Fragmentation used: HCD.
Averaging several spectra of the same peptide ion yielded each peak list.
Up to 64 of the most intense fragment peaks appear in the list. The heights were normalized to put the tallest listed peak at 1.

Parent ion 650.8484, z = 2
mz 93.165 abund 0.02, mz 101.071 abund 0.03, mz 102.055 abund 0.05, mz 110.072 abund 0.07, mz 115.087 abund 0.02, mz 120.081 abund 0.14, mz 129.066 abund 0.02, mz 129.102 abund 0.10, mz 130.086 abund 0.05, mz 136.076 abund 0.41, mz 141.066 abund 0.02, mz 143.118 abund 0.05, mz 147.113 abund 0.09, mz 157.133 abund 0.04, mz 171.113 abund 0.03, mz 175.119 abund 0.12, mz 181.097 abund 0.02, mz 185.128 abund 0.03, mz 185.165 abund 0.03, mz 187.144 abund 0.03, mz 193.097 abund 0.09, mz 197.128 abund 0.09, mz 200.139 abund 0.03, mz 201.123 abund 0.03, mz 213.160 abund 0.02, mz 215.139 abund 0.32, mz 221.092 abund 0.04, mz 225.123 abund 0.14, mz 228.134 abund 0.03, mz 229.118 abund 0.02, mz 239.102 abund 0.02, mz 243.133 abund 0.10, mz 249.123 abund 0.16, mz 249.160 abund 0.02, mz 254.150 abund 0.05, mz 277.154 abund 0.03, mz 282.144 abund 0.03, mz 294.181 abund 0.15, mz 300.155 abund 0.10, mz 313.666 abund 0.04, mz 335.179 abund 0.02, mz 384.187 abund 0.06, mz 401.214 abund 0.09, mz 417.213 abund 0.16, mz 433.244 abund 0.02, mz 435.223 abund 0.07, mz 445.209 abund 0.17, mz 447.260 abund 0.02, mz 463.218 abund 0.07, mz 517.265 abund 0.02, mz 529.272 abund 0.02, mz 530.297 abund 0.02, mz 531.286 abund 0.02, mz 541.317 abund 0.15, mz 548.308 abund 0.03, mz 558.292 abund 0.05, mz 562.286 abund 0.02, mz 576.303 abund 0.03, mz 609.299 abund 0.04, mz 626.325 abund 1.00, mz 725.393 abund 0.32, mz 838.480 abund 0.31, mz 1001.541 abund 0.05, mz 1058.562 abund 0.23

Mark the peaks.
175.119 [y1]; 401.214 [y3]; 529.272 [y4]; 626.325 [y5]; 313.666 [y5++]; 725.393 [y6]; 838.480 [y7]; 1001.541 [y8]; 1058.562 [y9]; 243.133 [b2]; 300.155 [b3]; 463.218 [b4]; 576.303 [b5]; 384.187 [y3-NH3]; 609.299 [y5-NH3]; 225.123 [b2-H2O]; 282.144 [b3-H2O]; 445.209 [b4-H2O]; 558.292 [b5-H2O]; 102.055 [a1]; 215.139 [a2]; 435.223 [a4]; 548.308 [a5]; 143.118 [internal-LG-CO]; 171.113 [internal-LG]; 185.165 [internal-LV-CO]; 193.097 [internal-GY-CO]; 197.128 [internal-VP]; 213.160 [internal-LV]; 221.092 [internal-GY]; 249.160 [internal-YL-CO]; 277.154 [internal-YL]; 433.244 [internal-GYLV]; 447.260 [internal-LGYL]; 101.071 [immonium Q]; 136.076 [immonium Y]

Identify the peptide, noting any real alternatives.
1) ELGYLVPQPER, probability 0.99

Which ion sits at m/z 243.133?
It is b2 at m/z 243.133: the first 2 residues (EL), charge 1+.

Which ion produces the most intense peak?
It is y5 at m/z 626.325: the last 5 residues (PQPER), charge 1+.

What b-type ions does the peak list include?
b2, b3, b4 and b5.